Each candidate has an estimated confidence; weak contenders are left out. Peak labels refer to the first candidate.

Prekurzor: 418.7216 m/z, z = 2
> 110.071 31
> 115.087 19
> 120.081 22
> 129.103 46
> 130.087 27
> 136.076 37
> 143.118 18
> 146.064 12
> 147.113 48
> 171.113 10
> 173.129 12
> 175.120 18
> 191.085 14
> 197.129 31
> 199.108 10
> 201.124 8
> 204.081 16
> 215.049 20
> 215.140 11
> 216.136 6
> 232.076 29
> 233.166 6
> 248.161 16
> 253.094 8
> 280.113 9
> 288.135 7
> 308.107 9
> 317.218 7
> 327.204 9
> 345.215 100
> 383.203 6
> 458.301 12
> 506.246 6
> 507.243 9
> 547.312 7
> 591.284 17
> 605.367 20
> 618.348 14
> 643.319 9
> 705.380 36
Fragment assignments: 120.081 is F immonium, 129.103 is y1-18, 130.087 is y1-17, 147.113 is y1, 171.113 is internal PT-28, 199.108 is internal PT, 204.081 is a2, 232.076 is b2, 248.161 is y2, 280.113 is internal C[+57.0215]F-28, 308.107 is internal C[+57.0215]F, 327.204 is y3-18, 345.215 is y3, 383.203 is y6^2, 458.301 is y4, 605.367 is y5
Best candidate: AC[+57.0215]FIPTK [confident, 99%]
Modified residues: carbamidomethylation on C2
Calculated monoisotopic mass: 835.4262 Da
Precursor error: +2.9 ppm
Bond coverage: 6 of 6
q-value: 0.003
Precursor neutral mass: 835.429 Da

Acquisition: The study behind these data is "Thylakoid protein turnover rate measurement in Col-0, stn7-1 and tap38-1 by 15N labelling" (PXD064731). The sample under study is from Arabidopsis thaliana. Proteins were proteolysed with trypsin. Instrument: Orbitrap Exploris 240 (fragmentation by HCD).